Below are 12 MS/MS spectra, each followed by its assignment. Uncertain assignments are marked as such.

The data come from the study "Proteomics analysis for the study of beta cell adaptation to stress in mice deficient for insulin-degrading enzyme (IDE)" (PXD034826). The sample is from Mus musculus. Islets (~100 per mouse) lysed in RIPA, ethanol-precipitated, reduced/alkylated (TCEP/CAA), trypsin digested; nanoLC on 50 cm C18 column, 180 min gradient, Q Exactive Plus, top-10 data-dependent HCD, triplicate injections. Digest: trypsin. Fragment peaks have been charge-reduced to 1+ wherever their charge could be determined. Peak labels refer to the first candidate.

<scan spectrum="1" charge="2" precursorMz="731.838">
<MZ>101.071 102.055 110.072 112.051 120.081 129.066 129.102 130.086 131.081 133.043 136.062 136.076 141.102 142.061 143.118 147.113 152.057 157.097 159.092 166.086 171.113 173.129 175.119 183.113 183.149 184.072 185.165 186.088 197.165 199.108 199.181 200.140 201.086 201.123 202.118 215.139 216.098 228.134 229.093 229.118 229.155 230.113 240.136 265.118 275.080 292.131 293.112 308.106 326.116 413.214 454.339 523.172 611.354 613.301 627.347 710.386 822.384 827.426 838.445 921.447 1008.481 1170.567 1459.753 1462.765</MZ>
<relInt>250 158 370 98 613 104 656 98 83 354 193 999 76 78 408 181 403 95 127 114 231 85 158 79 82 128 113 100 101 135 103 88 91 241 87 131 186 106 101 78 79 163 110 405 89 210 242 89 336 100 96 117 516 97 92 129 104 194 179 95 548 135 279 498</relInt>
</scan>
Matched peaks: 229.155 y2, 611.354 y5, 827.426 y7, 1170.567 y10, 293.112 b2, 523.172 b4, 265.118 a2, 102.055 immonium E, 136.076 immonium Y
Plausible peptides:
1. YEDDITDPERPL: favoured, 65%

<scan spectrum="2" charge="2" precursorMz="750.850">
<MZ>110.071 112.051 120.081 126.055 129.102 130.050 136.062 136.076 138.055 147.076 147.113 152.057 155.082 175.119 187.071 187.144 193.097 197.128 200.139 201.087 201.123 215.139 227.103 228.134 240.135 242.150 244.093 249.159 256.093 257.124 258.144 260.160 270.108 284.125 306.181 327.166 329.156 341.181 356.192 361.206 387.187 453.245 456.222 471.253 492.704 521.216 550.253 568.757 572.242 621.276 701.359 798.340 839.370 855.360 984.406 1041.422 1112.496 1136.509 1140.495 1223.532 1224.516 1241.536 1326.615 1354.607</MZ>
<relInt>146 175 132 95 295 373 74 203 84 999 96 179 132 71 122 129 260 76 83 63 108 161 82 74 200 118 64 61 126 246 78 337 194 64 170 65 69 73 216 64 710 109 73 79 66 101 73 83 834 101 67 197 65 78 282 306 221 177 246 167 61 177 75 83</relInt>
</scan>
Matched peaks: 147.076 y1, 260.160 y2, 361.206 y3, 329.156 b3, 572.242 b6, 798.340 b8, 855.360 b9, 984.406 b10, 492.704 b10^2+, 1041.422 b11, 521.216 b11^2+, 1140.495 b12, 1241.536 b13, 621.276 b13^2+, 1354.607 b14, 130.050 y1-NH3, 242.150 y2-H2O, 1223.532 b13-H2O, 1224.516 b13-NH3, 1112.496 a12, 187.071 internal AD, 187.144 internal TL-CO, 197.128 internal TL-H2O, 201.123 internal VT, 215.139 internal TL, 227.103 internal PE, 240.135 internal GVT-H2O, 244.093 internal DGA, 258.144 internal GVT, 284.125 internal ADP, 387.187 internal EGVT
Plausible peptides:
1. RGDGADPEGEGVTLQ: secure, 99%
Bonds covered: 9 of 14
Residues whose order the peaks leave open: R1-D3, G4-D6, P7-E8

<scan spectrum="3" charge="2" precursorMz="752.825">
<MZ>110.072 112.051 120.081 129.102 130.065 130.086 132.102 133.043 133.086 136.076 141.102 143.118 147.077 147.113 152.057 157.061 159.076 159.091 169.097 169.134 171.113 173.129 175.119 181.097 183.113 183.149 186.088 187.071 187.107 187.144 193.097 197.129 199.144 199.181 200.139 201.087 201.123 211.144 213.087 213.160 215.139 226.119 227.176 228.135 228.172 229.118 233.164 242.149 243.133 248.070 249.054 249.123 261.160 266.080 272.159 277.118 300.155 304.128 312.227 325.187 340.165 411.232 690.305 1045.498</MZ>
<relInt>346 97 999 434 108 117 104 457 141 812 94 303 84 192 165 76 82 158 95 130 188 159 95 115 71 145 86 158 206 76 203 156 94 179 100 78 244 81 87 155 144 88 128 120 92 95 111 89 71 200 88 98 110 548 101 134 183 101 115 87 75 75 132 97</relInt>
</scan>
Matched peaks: 266.080 y2, 171.113 b2, 248.070 y2-H2O, 143.118 a2, 120.081 immonium F, 133.043 immonium C(cam), 136.076 immonium Y
Plausible peptides:
1. AVQGMLDFDYVC(cam)S: uncertain, 50%

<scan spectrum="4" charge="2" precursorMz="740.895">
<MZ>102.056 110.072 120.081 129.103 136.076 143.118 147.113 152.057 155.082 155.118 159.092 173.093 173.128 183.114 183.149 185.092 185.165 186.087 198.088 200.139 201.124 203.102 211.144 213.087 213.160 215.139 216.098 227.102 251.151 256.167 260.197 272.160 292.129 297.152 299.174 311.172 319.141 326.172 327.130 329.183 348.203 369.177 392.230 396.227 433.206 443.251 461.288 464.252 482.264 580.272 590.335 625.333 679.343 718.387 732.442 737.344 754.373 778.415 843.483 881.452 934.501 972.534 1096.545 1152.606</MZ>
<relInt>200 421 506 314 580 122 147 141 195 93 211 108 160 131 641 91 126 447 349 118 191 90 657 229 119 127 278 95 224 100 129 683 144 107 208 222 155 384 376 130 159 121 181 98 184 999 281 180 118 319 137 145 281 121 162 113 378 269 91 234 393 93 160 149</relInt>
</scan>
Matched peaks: 272.160 y3, 732.442 y7, 1152.606 y10, 201.124 b2, 329.183 b3, 1096.545 b9, 183.114 b2-H2O, 311.172 b3-H2O, 173.128 a2, 348.203 internal PIH, 461.288 internal PIHL, 102.056 immonium E, 110.072 immonium H, 136.076 immonium Y
Plausible peptides:
1. LSQYQEPIHLPGV: favoured, 70%

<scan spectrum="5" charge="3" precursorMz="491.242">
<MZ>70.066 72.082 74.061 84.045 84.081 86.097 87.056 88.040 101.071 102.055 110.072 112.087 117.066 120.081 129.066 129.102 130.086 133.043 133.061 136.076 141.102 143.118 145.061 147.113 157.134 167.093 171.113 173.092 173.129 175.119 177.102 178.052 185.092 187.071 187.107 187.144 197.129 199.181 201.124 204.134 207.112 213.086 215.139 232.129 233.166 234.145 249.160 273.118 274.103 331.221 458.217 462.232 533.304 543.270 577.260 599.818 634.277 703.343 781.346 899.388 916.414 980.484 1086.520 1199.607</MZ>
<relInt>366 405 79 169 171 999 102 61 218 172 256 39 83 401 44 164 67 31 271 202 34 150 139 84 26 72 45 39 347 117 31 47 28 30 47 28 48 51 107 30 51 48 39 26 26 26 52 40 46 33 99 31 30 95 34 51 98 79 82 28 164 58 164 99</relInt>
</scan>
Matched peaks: 175.119 y1, 331.221 y2, 703.343 y5, 458.217 y7^2+, 543.270 y9^2+, 599.818 y10^2+, 462.232 y12^3+, 145.061 b2, 274.103 b3, 117.066 a2, 70.066 immonium P, 84.045 immonium E-H2O, 86.097 immonium L/I, 87.056 immonium N, 88.040 immonium D, 102.055 immonium E, 112.087 immonium R-NH3
Plausible peptides:
1. SGQ(deam)LGLPDEENRR: favoured, 65%

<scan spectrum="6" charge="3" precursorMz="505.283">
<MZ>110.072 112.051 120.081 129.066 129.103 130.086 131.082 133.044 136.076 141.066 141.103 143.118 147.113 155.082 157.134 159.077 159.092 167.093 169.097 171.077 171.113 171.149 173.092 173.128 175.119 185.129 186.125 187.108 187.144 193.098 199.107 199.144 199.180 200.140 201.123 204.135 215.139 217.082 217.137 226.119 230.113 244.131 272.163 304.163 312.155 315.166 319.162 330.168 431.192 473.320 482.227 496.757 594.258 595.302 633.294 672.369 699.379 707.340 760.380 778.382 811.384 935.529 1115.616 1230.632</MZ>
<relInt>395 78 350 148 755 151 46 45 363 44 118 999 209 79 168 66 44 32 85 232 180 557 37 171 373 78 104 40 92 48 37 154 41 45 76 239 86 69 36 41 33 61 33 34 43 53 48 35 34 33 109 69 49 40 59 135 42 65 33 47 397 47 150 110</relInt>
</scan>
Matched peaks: no ion series assigned
Plausible peptides: no confident match

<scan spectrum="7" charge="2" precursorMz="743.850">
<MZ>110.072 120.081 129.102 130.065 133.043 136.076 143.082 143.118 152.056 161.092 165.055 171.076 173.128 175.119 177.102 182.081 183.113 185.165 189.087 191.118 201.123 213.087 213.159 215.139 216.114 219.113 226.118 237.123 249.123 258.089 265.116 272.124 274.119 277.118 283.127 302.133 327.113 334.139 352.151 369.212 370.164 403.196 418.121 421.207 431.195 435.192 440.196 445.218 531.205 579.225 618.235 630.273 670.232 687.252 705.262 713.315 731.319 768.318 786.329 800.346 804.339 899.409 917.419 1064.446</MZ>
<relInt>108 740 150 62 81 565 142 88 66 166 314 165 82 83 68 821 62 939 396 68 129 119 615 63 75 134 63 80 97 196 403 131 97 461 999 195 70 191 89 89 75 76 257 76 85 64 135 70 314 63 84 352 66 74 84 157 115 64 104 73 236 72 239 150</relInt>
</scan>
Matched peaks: 182.081 y1, 283.127 y2, 370.164 y3, 213.159 b2, 804.339 b7, 917.419 b8, 265.116 y2-H2O, 352.151 y3-H2O, 369.212 b4-H2O, 786.329 b7-H2O, 899.409 b8-H2O, 185.165 a2, 161.092 internal TS-CO, 171.076 internal TS-H2O, 173.128 internal VT-CO, 183.113 internal VT-H2O, 189.087 internal TS, 201.123 internal VT, 258.089 internal PC(cam), 272.124 internal SSP, 418.121 internal PC(cam)C(cam), 531.205 internal PC(cam)C(cam)I, 630.273 internal PC(cam)C(cam)IV, 731.319 internal PC(cam)C(cam)IVT, 133.043 immonium C(cam), 136.076 immonium Y
Plausible peptides:
1. LVSSPC(cam)C(cam)IVTSTY: secure, 99%
Bonds covered: 6 of 12
Residues whose order the peaks leave open: L1-V2, S3-C7, V9-T10

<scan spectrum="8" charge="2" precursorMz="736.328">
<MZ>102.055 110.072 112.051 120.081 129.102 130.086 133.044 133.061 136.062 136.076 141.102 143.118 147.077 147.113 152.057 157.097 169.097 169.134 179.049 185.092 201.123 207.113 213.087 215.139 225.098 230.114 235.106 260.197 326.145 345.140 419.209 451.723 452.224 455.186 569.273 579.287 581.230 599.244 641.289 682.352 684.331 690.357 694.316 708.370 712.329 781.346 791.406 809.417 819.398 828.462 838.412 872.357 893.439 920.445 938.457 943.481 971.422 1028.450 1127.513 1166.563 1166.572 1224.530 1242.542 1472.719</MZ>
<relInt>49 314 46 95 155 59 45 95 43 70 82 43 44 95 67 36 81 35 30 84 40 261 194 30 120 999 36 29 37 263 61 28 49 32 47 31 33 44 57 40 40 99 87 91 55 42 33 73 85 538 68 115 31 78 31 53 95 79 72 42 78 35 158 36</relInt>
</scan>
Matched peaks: 133.061 y1, 230.114 y2, 345.140 y3, 225.098 b2, 326.145 b3, 455.186 b4, 599.244 b6, 712.329 b7, 872.357 b8, 971.422 b9, 1028.450 b10, 1127.513 b11, 1242.542 b12, 213.087 y2-NH3, 581.230 b6-H2O, 694.316 b7-H2O, 1224.530 b12-H2O, 684.331 a7, 129.102 internal VG-CO, 157.097 internal VG, 201.123 internal SL, 102.055 immonium E, 110.072 immonium H, 133.044 immonium C(cam)
Plausible peptides:
1. SHTEGSLC(cam)VGVDPN: secure, 99%
Bonds covered: 11 of 13
Residues whose order the peaks leave open: S1-H2, G5-S6

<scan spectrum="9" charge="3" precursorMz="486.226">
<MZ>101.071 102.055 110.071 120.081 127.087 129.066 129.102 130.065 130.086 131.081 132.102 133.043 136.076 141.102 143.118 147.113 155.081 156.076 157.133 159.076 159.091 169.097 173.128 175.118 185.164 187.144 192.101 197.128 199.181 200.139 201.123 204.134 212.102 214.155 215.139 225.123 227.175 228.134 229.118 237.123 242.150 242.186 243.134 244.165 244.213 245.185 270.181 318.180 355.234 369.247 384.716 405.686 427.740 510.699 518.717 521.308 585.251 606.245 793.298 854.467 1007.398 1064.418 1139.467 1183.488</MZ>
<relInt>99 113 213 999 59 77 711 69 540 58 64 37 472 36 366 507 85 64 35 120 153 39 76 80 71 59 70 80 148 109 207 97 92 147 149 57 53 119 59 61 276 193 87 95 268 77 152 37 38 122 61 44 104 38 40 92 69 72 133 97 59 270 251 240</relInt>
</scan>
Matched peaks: no ion series assigned
Plausible peptides: not identified

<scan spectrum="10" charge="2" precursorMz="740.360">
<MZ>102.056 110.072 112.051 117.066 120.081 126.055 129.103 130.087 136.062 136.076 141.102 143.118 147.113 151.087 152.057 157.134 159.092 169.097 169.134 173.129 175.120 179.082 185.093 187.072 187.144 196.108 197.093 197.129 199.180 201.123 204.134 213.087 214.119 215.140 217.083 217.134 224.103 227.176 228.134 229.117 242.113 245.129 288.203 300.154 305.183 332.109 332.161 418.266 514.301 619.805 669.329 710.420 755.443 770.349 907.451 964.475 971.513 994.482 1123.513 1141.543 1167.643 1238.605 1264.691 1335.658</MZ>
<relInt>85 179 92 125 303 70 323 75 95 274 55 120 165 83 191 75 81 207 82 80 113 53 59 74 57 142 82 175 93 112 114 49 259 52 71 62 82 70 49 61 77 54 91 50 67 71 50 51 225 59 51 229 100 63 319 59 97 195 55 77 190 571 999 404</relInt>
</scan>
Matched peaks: 147.113 y1, 204.134 y2, 305.183 y3, 418.266 y4, 907.451 y8, 994.482 y9, 1141.543 y10, 1238.605 y11, 619.805 y11^2+, 1335.658 y12, 242.113 b2, 129.103 y1-H2O, 130.087 y1-NH3, 224.103 b2-H2O, 117.066 a1, 214.119 a2, 332.161 internal PFS, 120.081 immonium F, 136.076 immonium Y
Plausible peptides:
1. (cam)-SPPFSPNYDLTGK: favoured, 80%

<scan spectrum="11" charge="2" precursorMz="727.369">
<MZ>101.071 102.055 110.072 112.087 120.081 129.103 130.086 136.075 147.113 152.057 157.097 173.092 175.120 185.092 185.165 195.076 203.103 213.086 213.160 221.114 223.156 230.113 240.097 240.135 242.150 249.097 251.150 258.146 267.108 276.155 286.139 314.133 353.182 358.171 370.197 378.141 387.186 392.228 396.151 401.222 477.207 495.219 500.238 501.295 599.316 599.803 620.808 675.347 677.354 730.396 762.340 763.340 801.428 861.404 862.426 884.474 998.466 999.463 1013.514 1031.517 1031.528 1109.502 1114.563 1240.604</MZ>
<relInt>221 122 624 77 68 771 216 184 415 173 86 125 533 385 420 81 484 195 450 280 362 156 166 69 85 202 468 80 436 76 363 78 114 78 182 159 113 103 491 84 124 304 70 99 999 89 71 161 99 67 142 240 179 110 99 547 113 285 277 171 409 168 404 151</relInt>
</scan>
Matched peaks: 221.114 y2, 251.150 b2, 501.295 b4, 730.396 b6, 801.428 b7, 401.222 b7^2+, 1031.528 b9, 102.055 y1-H2O, 203.103 y2-H2O, 370.197 b3-H2O, 884.474 b8-H2O, 1013.514 b9-H2O, 1114.563 b10-H2O, 223.156 a2, 101.071 immonium Q, 110.072 immonium H
Plausible peptides:
1. HIHITQATETTTT: secure, 99%
Bonds covered: 6 of 12
Residues whose order the peaks leave open: H1-I2, H3-I4, T5-Q6, T8-E9

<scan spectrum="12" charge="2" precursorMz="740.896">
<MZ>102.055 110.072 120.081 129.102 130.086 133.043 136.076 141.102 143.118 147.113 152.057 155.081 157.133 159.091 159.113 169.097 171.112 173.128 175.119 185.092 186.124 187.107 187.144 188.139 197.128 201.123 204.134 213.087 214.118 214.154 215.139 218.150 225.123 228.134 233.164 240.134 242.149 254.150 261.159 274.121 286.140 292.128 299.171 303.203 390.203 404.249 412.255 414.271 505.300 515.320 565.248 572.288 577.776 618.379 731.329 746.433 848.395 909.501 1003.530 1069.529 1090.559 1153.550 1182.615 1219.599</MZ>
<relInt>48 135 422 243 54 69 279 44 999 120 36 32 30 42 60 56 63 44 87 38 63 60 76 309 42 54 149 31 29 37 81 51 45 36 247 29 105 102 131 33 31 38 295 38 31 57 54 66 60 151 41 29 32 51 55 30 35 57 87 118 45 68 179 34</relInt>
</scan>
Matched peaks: 147.113 y1, 204.134 y2, 303.203 y3, 404.249 y4, 505.300 y5, 618.379 y6, 746.433 y7, 909.501 y8, 1069.529 y9, 1182.615 y10, 171.112 b1, 299.171 b2, 412.255 b3, 572.288 b4, 129.102 y1-H2O, 130.086 y1-NH3, 186.124 y2-H2O, 187.107 y2-NH3, 143.118 a1, 173.128 internal TV-CO, 187.144 internal LT-CO, 197.128 internal LT-H2O, 201.123 internal TV, 214.154 internal QL-CO, 215.139 internal LT, 242.149 internal QL, 274.121 internal LC(cam), 292.128 internal YQ, 133.043 immonium C(cam), 136.076 immonium Y
Plausible peptides:
1. (cam)-LQLC(cam)YQLTTVGK: probable, 90%
Bonds covered: 11 of 11
Residues whose order the peaks leave open: none